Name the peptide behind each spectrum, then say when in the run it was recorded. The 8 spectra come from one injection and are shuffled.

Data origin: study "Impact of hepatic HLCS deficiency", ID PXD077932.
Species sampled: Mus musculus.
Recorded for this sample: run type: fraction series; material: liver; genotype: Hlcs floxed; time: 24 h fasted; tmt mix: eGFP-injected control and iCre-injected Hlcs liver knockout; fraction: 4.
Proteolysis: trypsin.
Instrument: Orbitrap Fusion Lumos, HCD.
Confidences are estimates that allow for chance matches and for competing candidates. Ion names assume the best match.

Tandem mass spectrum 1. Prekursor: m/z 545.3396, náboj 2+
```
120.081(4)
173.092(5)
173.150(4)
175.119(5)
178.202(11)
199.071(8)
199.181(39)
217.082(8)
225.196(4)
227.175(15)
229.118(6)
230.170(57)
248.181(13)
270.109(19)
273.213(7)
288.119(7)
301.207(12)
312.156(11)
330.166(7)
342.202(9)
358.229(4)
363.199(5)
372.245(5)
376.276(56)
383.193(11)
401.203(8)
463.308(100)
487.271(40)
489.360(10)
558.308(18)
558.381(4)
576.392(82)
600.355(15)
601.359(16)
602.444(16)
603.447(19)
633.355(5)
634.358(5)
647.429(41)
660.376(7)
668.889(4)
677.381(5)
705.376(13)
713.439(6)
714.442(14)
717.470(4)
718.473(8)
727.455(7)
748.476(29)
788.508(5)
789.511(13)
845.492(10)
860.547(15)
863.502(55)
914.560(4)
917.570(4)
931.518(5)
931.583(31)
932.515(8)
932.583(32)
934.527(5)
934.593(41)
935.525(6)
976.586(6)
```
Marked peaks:
| m/z | ion |
|---|---|
| 173.092 | internal-TA |
| 199.071 | internal-DT-H2O |
| 199.181 | a2 |
| 217.082 | internal-DT |
| 227.175 | b2 |
| 229.118 | internal-LD |
| 230.170 | cleaved tag |
| 270.109 | internal-DTA-H2O |
| 288.119 | internal-DTA |
| 312.156 | internal-LDT-H2O |
| 330.166 | internal-LDT |
| 342.202 | b3 |
| 376.276 | y1 |
| 401.203 | internal-LDTA |
| 463.308 | y2 |
| 558.381 | y3-H2O |
| 576.392 | y3 |
| 647.429 | y4 |
| 748.476 | y5 |
| 845.492 | y6-H2O |
| 863.502 | y6 |
| 976.586 | y7 |
Rank 1: ILDTALSK(tmt)
Chance of being right: 99%
Eluted at 43.7 min

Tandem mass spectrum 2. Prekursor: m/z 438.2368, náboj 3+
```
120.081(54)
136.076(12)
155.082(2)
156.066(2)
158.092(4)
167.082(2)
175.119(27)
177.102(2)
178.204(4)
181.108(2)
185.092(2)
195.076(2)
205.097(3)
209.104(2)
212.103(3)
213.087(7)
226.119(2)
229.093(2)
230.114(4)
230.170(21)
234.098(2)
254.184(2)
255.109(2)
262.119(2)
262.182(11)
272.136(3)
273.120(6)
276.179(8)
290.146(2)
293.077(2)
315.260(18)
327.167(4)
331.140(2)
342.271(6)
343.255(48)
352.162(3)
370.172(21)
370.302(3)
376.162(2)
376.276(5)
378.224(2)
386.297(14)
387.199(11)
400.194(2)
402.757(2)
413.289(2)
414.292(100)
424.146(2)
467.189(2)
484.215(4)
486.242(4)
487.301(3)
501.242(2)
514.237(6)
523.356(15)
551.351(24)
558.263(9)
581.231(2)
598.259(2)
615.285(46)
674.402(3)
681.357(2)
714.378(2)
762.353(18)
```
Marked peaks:
| m/z | ion |
|---|---|
| 120.081 | imm. F |
| 158.092 | y1-NH3 |
| 175.119 | y1 |
| 177.102 | internal-FG-CO |
| 181.108 | internal-AH-CO |
| 185.092 | internal-PD-CO |
| 205.097 | internal-FG |
| 209.104 | internal-AH |
| 212.103 | internal-NP |
| 213.087 | internal-PD |
| 229.093 | internal-GGN |
| 230.170 | cleaved tag |
| 262.119 | internal-FGG |
| 272.136 | y2-H2O |
| 273.120 | y2-NH3 |
| 276.179 | b3^2 |
| 290.146 | y2 |
| 315.260 | a1 |
| 343.255 | b1 |
| 370.172 | y3-NH3 |
| 376.162 | internal-FGGN |
| 378.224 | b5^2 |
| 386.297 | a2 |
| 387.199 | y3 |
| 414.292 | b2 |
| 484.215 | y4-NH3 |
| 501.242 | y4 |
| 523.356 | a3 |
| 551.351 | b3 |
| 558.263 | y5 |
| 598.259 | y6-NH3 |
| 615.285 | y6 |
| 762.353 | y7 |
Rank 1: (tmt)-IAHFGGNPDR
Chance of being right: 99%
Eluted at 31.6 min

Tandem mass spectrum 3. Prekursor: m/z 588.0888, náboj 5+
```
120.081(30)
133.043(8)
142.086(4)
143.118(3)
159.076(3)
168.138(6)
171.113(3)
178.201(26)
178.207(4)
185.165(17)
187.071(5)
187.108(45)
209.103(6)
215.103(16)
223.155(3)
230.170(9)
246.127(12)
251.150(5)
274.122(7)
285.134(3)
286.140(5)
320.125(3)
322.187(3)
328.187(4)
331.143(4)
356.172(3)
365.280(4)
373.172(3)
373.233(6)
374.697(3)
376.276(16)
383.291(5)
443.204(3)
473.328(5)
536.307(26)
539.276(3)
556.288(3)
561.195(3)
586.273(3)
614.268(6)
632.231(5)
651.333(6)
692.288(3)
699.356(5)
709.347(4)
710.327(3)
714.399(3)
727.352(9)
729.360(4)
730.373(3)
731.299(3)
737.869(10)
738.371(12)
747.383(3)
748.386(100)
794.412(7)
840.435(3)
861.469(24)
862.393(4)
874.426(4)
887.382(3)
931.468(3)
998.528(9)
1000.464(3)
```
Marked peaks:
| m/z | ion |
|---|---|
| 120.081 | imm. F |
| 133.043 | imm. C(cam) |
| 143.118 | internal-AV-CO |
| 159.076 | internal-DA-CO |
| 171.113 | internal-AV |
| 187.071 | internal-DA |
| 187.108 | a2 |
| 209.103 | internal-AH |
| 215.103 | b2 |
| 223.155 | internal-HL-CO |
| 230.170 | cleaved tag |
| 246.127 | internal-IC(cam)-CO |
| 251.150 | internal-HL |
| 274.122 | internal-IC(cam) |
| 286.140 | internal-DAV |
| 320.125 | internal-DGF |
| 322.187 | internal-AHL |
| 328.187 | b3 |
| 331.143 | internal-C(cam)LG |
| 356.172 | internal-FAH |
| 373.172 | internal-LSGD |
| 374.697 | y4^2 |
| 376.276 | y1 |
| 443.204 | internal-SFAH |
| 536.307 | y2 |
| 651.333 | y3 |
| 729.360 | y11-NH3^2 |
| 730.373 | y4-H2O |
| 737.869 | y11^2 |
| 738.371 | y11^2+i |
| 748.386 | y4 |
| 794.412 | y12^2 |
| 861.469 | y5 |
| 874.426 | y13^2 |
| 998.528 | y6 |
Rank 1: DVLSGDGFDAVIC(cam)LGNSFAHLPDC(cam)K(tmt)
Chance of being right: 99%
Eluted at 78.1 min

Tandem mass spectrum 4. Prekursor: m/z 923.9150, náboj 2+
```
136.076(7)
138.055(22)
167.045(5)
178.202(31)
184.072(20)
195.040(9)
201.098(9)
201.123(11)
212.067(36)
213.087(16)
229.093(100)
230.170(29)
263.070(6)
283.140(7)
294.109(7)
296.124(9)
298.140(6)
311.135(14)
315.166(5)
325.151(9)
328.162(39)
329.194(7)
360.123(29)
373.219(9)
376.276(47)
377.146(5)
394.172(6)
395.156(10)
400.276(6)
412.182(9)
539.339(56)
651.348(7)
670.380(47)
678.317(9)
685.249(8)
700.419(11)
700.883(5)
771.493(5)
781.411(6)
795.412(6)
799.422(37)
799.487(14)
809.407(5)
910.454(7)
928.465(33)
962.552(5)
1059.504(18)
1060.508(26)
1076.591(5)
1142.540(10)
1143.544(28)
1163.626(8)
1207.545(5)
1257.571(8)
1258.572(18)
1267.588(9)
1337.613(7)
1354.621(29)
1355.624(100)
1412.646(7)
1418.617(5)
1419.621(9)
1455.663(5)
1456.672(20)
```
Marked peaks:
| m/z | ion |
|---|---|
| 136.076 | imm. Y |
| 201.098 | a2 |
| 201.123 | internal-VT |
| 212.067 | b2-NH3 |
| 213.087 | internal-PD |
| 229.093 | b2 |
| 230.170 | cleaved tag |
| 263.070 | internal-DM(ox) |
| 311.135 | b3-NH3 |
| 315.166 | internal-NVT |
| 328.162 | b3 |
| 360.123 | internal-PDM(ox) |
| 376.276 | y1 |
| 412.182 | b4-NH3 |
| 539.339 | y2 |
| 670.380 | y3 |
| 781.411 | y4-H2O |
| 799.422 | y4 |
| 910.454 | y5-H2O |
| 928.465 | y5 |
| 1059.504 | y6 |
| 1142.540 | y7-CH4SO |
| 1257.571 | y8-CH4SO |
| 1354.621 | y9-CH4SO |
| 1418.617 | y9 |
| 1455.663 | y10-CH4SO |
Rank 1: NNVTPDM(ox)MEEMYK(tmt)
Chance of being right: 95%
Eluted at 52.2 min

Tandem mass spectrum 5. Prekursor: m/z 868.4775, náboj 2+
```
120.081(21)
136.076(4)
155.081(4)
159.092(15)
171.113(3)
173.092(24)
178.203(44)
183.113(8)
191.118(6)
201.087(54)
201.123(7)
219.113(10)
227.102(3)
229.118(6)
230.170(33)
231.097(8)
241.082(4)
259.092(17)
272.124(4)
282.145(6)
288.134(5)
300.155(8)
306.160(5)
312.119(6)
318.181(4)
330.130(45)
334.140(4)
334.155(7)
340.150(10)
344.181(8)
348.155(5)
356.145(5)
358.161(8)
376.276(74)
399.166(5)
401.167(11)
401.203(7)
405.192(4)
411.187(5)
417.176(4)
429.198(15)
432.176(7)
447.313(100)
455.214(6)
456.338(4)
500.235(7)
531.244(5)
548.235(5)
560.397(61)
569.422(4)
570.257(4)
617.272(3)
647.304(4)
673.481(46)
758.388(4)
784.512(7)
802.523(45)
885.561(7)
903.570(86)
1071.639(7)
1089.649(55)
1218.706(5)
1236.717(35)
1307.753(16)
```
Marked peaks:
| m/z | ion |
|---|---|
| 120.081 | imm. F |
| 159.092 | imm. W |
| 171.113 | internal-VA |
| 173.092 | a2 |
| 191.118 | internal-AF-CO |
| 201.087 | b2 |
| 201.123 | internal-EV-CO |
| 219.113 | internal-AF |
| 229.118 | internal-EV |
| 230.170 | cleaved tag |
| 231.097 | internal-TE |
| 241.082 | internal-EE-H2O |
| 259.092 | internal-EE |
| 282.145 | internal-EVA-H2O |
| 288.134 | internal-WT |
| 300.155 | internal-EVA |
| 306.160 | internal-FW-CO |
| 312.119 | b3-H2O |
| 318.181 | internal-VAF |
| 330.130 | b3 |
| 334.155 | internal-FW |
| 340.150 | internal-EEV-H2O |
| 344.181 | internal-TEL |
| 358.161 | internal-EEV |
| 376.276 | y1 |
| 399.166 | internal-WTE-H2O |
| 401.203 | a4 |
| 405.192 | internal-AFW |
| 411.187 | b4-H2O |
| 417.176 | internal-WTE |
| 429.198 | b4 |
| 447.313 | y2 |
| 500.235 | b5 |
| 560.397 | y3 |
| 647.304 | b6 |
| 673.481 | y4 |
| 784.512 | y5-H2O |
| 802.523 | y5 |
| 885.561 | y6-H2O |
| 903.570 | y6 |
| 1071.639 | y7-H2O |
| 1089.649 | y7 |
| 1218.706 | y8-H2O |
| 1236.717 | y8 |
| 1307.753 | y9 |
Rank 1: AEEVAFWTELLAK(tmt)
Chance of being right: 99%
Eluted at 76.4 min

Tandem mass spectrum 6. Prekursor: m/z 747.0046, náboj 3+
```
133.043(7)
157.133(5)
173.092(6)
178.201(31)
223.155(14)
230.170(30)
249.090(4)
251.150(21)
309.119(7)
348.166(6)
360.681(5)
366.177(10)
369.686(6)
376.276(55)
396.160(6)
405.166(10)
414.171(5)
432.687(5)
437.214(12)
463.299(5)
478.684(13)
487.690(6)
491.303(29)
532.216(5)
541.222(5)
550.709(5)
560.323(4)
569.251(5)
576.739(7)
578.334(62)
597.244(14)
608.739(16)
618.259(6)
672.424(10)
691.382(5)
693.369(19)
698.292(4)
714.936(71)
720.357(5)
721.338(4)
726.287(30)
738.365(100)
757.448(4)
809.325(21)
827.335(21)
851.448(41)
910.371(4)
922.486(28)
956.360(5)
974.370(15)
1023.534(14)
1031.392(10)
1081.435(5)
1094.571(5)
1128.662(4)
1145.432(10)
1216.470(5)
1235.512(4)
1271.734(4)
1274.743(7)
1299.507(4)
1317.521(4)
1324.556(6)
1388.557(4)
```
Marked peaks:
| m/z | ion |
|---|---|
| 133.043 | imm. C(cam) |
| 173.092 | internal-AT |
| 223.155 | a2 |
| 230.170 | cleaved tag |
| 249.090 | internal-TM(ox) |
| 251.150 | b2 |
| 348.166 | b3-H2O |
| 360.681 | y4-H2O^2 |
| 366.177 | b3 |
| 369.686 | y4^2 |
| 376.276 | y1 |
| 405.166 | b7-H2O^2 |
| 414.171 | b7^2 |
| 437.214 | b4 |
| 478.684 | b8-H2O^2 |
| 487.690 | b8^2 |
| 491.303 | y2 |
| 560.323 | y3-H2O |
| 569.251 | a5 |
| 578.334 | y3 |
| 597.244 | b5 |
| 608.739 | b11^2 |
| 698.292 | a6 |
| 720.357 | y4-H2O |
| 721.338 | y4-NH3 |
| 726.287 | b6 |
| 738.365 | y4 |
| 809.325 | b7-H2O |
| 827.335 | b7 |
| 851.448 | y5 |
| 910.371 | b8-CH4SO |
| 922.486 | y6 |
| 956.360 | b8-H2O |
| 974.370 | b8 |
| 1023.534 | y7 |
| 1031.392 | b9 |
| 1081.435 | b10-CH4SO |
| 1094.571 | y8 |
| 1145.432 | b10 |
| 1216.470 | b11 |
| 1299.507 | b12-H2O |
| 1317.521 | b12 |
| 1324.556 | b13-CH4SO |
| 1388.557 | b13 |
Rank 1: HLDAC(cam)ETM(ox)GNATAIC(cam)SDK(tmt)
Chance of being right: 99%
Eluted at 32.9 min

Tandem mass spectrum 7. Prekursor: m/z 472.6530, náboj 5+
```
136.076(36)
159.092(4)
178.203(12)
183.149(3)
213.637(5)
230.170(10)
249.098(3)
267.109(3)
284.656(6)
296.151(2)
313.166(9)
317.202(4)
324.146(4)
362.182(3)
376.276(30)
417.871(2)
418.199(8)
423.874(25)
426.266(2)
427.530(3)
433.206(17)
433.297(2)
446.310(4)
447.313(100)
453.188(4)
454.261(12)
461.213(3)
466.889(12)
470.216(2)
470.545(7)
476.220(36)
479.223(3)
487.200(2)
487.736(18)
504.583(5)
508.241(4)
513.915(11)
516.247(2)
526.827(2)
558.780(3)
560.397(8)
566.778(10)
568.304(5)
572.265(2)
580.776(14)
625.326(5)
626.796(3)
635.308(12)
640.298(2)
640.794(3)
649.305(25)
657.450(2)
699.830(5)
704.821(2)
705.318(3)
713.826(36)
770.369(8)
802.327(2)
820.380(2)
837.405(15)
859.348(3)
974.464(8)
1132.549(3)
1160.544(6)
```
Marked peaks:
| m/z | ion |
|---|---|
| 136.076 | imm. Y |
| 159.092 | imm. W |
| 230.170 | cleaved tag |
| 249.098 | internal-HE-H2O |
| 267.109 | internal-HE |
| 284.656 | b3^2 |
| 296.151 | internal-HW-CO |
| 313.166 | b4^2 |
| 317.202 | b1 |
| 324.146 | internal-HW |
| 376.276 | y1 |
| 426.266 | a2 |
| 433.206 | b9^3 |
| 447.313 | y2 |
| 453.188 | internal-WHE |
| 454.261 | b2 |
| 476.220 | b10^3 |
| 479.223 | b7-NH3^2 |
| 487.736 | b7^2 |
| 513.915 | b11^3 |
| 560.397 | y3 |
| 568.304 | b3 |
| 572.265 | b8-NH3^2 |
| 580.776 | b8^2 |
| 625.326 | b4 |
| 640.298 | b9-H2O^2 |
| 640.794 | b9-NH3^2 |
| 649.305 | b9^2 |
| 657.450 | y4 |
| 704.821 | b10-H2O^2 |
| 705.318 | b10-NH3^2 |
| 713.826 | b10^2 |
| 770.369 | b11^2 |
| 802.327 | internal-PDHWHE |
| 820.380 | b6-NH3 |
| 837.405 | b6 |
| 974.464 | b7 |
| 1132.549 | a8 |
| 1160.544 | b8 |
Rank 1: (tmt)-SHNGPDHWHELYPIAK(tmt)
Chance of being right: 99%
Eluted at 48.6 min

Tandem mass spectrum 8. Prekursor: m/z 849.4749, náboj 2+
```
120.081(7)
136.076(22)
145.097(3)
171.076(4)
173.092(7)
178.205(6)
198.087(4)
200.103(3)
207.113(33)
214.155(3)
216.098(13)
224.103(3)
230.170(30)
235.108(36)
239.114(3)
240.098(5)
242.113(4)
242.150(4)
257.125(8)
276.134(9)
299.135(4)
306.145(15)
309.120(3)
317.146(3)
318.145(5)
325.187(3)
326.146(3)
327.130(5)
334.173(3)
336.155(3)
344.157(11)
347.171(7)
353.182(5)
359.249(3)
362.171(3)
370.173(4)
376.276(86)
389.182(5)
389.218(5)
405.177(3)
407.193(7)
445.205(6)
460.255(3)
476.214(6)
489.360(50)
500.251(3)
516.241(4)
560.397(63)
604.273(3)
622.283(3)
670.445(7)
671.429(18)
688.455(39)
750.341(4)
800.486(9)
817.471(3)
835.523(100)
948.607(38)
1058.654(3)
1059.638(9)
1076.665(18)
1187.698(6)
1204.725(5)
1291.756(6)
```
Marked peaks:
| m/z | ion |
|---|---|
| 120.081 | imm. F |
| 136.076 | imm. Y |
| 145.097 | internal-AT-CO |
| 173.092 | internal-AT |
| 198.087 | internal-SQ-H2O |
| 200.103 | internal-QA |
| 207.113 | a2 |
| 214.155 | internal-QI-CO |
| 216.098 | internal-SQ |
| 230.170 | cleaved tag |
| 235.108 | b2 |
| 242.150 | internal-QI |
| 257.125 | internal-QQ |
| 276.134 | internal-FQ |
| 299.135 | internal-TSQ-H2O |
| 306.145 | b3 |
| 317.146 | internal-TSQ |
| 318.145 | internal-YAT-H2O |
| 326.146 | internal-SQQ-H2O |
| 336.155 | internal-YAT |
| 344.157 | internal-SQQ |
| 347.171 | internal-FQA |
| 359.249 | y1-NH3 |
| 376.276 | y1 |
| 389.182 | b4-H2O |
| 389.218 | internal-QIF |
| 407.193 | b4 |
| 445.205 | internal-TSQQ |
| 460.255 | internal-IFQA |
| 476.214 | b5-H2O |
| 489.360 | y2 |
| 560.397 | y3 |
| 604.273 | b6-H2O |
| 622.283 | b6 |
| 670.445 | y4-H2O |
| 671.429 | y4-NH3 |
| 688.455 | y4 |
| 750.341 | b7 |
| 835.523 | y5 |
| 948.607 | y6 |
| 1059.638 | y7-NH3 |
| 1076.665 | y7 |
| 1187.698 | y8-NH3 |
| 1204.725 | y8 |
| 1291.756 | y9 |
Rank 1: AYATSQQIFQAIK(tmt)
Chance of being right: 99%
Eluted at 59.4 min